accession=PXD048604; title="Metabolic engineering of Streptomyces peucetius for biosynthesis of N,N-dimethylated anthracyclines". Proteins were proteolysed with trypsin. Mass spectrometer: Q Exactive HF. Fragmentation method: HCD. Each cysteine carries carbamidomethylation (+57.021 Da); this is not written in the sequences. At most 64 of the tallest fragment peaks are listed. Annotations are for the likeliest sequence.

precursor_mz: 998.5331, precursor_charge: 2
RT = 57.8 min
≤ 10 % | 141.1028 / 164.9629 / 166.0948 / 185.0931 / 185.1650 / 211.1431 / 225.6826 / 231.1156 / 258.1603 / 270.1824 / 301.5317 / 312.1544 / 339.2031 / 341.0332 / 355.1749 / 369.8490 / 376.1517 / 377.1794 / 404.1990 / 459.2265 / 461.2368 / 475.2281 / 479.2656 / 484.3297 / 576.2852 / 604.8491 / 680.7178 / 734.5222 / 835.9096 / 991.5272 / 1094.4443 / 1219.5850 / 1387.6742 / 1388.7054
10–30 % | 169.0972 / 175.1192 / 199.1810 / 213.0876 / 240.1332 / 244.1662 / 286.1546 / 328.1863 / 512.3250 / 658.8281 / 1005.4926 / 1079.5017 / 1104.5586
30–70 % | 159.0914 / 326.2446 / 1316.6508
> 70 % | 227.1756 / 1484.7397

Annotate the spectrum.
175.1192,y1
377.1794,y3
1005.4926,y9
1104.5586,y10
1219.5850,y11
1316.6508,y12
658.8281,y12(2+)
1387.6742,y13
1484.7397,y14
835.9096,y15(2+)
227.1756,b2
326.2446,b3
512.3250,b4
199.1810,a2
484.3297,a4
141.1028,internal-PA-28
169.0972,internal-PA
185.0931,internal-PD-28
213.0876,internal-PD
258.1603,internal-VW-28
286.1546,internal-VW
312.1544,internal-PDV
355.1749,internal-WPA
159.0914,immonium W

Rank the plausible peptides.
- LLVWPAPDVSTQQALSDR [0.99]

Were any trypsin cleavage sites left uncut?
Count: 0.

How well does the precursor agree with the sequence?
Computed m/z 998.5285, giving +4.6 ppm error.

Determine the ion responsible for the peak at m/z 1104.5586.
m/z 1104.5586 is assigned as y10, that is, the last 10 residues (VSTQQALSDR), charge 1+.

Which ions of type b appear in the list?
b2, b3 and b4.